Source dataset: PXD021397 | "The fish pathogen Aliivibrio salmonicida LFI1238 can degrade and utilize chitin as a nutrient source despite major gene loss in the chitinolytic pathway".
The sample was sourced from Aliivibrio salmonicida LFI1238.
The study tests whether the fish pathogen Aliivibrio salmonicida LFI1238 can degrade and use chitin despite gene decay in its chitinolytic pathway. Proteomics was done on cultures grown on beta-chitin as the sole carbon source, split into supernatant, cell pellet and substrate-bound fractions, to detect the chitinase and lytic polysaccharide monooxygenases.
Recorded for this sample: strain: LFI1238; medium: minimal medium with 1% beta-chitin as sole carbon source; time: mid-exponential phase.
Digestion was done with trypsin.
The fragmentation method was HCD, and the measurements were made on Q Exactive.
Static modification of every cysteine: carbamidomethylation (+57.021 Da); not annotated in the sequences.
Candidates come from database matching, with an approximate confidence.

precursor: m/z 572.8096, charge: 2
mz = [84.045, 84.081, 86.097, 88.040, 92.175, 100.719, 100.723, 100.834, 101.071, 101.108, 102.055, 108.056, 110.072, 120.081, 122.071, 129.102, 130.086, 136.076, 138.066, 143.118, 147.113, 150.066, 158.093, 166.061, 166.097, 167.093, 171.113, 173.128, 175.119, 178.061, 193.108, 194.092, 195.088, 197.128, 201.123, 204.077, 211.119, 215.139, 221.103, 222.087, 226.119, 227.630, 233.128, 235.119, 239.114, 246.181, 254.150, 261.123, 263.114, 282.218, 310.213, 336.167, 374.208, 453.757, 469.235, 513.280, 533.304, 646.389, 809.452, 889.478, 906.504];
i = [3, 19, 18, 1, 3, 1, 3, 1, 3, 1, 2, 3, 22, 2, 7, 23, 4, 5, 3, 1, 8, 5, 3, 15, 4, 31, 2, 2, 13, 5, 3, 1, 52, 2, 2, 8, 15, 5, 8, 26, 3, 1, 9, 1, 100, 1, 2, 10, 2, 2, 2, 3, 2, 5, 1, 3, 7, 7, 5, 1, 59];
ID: THPYISTGLR [99%]
Chemical formula: C51H81N15O15; Calculated mass: 1143.6037 Da; Error: +0.9 ppm; Cleavages seen: 5 of 9; Source protein: Diaminopimelate decarboxylase (lysA, B6EP84); Precursor neutral mass: 1143.605 Da; Order not shown by the fragments: T1-H2, S6-L9
Assignments:
b2	239.114
y8	906.504
imm(H)	110.072
imm(L/I)	86.097
a2	211.119
y1	175.119
int(PY)	261.123
int(PY-CO)	233.128
b2-H2O	221.103
y6	646.389
y5	533.304
y7	809.452
imm(Y)	136.076
y8++	453.757
b3	336.167
y9-H2O++	513.280
y1-NH3	158.093
int(GL)	171.113
int(PYI)	374.208
int(IS-CO)	173.128
int(IS)	201.123
y8-NH3	889.478
int(GL-CO)	143.118
int(HP)	235.119